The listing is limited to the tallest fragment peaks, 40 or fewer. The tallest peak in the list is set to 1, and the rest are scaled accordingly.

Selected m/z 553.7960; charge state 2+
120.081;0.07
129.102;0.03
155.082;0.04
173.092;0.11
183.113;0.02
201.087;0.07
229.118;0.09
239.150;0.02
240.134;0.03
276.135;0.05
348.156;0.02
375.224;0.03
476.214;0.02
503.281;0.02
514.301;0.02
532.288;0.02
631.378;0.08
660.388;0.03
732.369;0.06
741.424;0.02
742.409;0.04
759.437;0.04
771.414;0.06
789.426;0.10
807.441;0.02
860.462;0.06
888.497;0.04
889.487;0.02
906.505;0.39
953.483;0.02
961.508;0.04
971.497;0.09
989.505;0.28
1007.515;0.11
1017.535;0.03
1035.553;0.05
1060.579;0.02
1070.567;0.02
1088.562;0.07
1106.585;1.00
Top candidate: AEFQKQKEV 0.99
Modified residues: none
Molecular formula: C49H79N13O16
Precursor mass error: +0.6 ppm
Share of listed intensity explained: 82%
Bond coverage: 8 of 8
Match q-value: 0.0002
Protein: Tryptophan 2,3-dioxygenase (TDO2, P48775)
Position in protein: 255-263
Species: Homo sapiens
Observed mass: 1105.577 Da
Peak labels: 120.081 is imm F; 173.092 is a2; 201.087 is b2; 229.118 is y2-H2O; 276.135 is internal FQ; 348.156 is b3; 375.224 is y3; 476.214 is b4; 503.281 is y4; 514.301 is internal KQKE; 532.288 is internal FQKQ; 631.378 is y5; 732.369 is b6; 741.424 is y6-H2O; 742.409 is y6-NH3; 759.437 is y6; 860.462 is b7; 888.497 is y7-H2O; 906.505 is y7; 961.508 is a8; 971.497 is b8-H2O; 989.505 is b8; 1017.535 is y8-H2O; 1035.553 is y8; 1106.585 is prec

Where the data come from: The sample comes from Homo sapiens. Sample conditions: material: primary tumor tissue (large intestine); clinical group: mucinous adenocarcinoma; extract: HLA class I peptides (W6/32 immunoprecipitation). No enzymatic digestion preceded the measurement of these peptides. Measured on Orbitrap Ascend.